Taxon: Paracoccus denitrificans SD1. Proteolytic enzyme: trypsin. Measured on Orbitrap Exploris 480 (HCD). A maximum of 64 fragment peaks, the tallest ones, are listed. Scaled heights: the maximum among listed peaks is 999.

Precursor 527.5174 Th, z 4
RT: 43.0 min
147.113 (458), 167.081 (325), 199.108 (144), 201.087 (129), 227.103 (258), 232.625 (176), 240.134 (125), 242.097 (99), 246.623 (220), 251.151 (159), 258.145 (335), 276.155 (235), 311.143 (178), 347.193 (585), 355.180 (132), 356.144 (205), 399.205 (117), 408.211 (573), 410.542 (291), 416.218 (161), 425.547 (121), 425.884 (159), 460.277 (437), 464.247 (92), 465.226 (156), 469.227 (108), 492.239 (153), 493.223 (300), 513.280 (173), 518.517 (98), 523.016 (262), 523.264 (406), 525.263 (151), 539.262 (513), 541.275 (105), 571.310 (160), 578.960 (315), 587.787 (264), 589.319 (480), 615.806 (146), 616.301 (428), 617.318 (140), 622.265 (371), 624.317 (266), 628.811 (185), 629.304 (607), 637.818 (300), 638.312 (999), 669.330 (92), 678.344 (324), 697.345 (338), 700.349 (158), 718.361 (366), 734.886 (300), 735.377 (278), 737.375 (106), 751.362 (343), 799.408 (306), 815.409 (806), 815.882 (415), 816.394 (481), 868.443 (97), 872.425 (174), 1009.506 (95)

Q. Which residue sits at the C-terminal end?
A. That is lysine (K).

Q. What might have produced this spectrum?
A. {"QMLHEIGREPTPEELAEK": "almost certain"}

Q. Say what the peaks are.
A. {"147.11": "y(1)", "199.11": "internal PT", "201.09": "internal AE", "227.10": "internal EP", "242.10": "b(2)-18", "246.62": "b(4)-18(2+)", "251.15": "internal LH", "258.15": "y(2)-18", "276.16": "y(2)", "311.14": "b(5)-18(2+)", "347.19": "y(3)", "355.18": "b(3)-18", "356.14": "internal PEE", "399.21": "y(7)-18(2+)", "408.21": "y(7)(2+)", "460.28": "y(4)", "469.23": "internal PEEL", "492.24": "b(4)-18", "493.22": "b(4)-17", "523.02": "p-18(4+)", "523.26": "p-17(4+)", "539.26": "b(9)-17(2+)", "571.31": "y(5)-18", "578.96": "y(15)(3+)", "587.79": "b(10)-17(2+)", "589.32": "y(5)", "622.27": "b(5)-17", "637.82": "b(11)-18(2+)", "638.31": "b(11)-17(2+)", "678.34": "y(12)(2+)", "700.35": "y(6)-18", "718.36": "y(6)", "734.89": "y(13)(2+)", "751.36": "b(13)-17(2+)", "799.41": "y(14)(2+)", "815.41": "y(7)", "815.88": "b(14)-17(2+)", "872.43": "b(15)-17(2+)"}

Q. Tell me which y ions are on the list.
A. y1, y2, y3, y4, y5, y6, y7, y12, y13, y14 and y15.

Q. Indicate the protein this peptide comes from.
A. RNA polymerase sigma factor RpoD (rpoD, A1B9E4), residues 520 to 537.